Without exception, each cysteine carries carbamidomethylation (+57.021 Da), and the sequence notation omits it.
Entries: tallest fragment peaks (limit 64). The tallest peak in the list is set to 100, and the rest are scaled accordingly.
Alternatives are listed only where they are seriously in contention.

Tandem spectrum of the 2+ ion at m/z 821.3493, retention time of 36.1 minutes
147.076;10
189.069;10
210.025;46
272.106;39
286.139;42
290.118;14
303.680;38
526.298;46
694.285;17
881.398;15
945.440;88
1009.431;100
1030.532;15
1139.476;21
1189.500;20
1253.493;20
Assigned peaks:
1009.431 y9
945.440 y9-CH4SO
272.106 b3-H2O
1253.493 y11
694.285 y6
290.118 b3
189.069 b2
Potential peptides: {"GMTVDEPAFDDAM(+15.99)AR": 0.90}
Formula: C67H104N18O26S2 | Calculated monoisotopic mass: 1640.6811 Da | Matched intensity: 53% | Backbone bonds with an ion: 5 of 14 | Observed mass: 1640.684 Da

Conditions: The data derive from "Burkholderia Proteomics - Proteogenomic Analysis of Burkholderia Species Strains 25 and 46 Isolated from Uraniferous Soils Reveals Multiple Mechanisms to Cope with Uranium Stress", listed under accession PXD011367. Organism: Burkholderia sp. H5.7(2011). Sample details: strain: SRS-46; genome: SAMN08567954; material: cells; treatment: untreated (no uranium); dose: 0 µM uranium; time: 1 day; medium: 4 M medium with 0.04% yeast extract. enzyme=trypsin. The mass spectrometer was Q Exactive.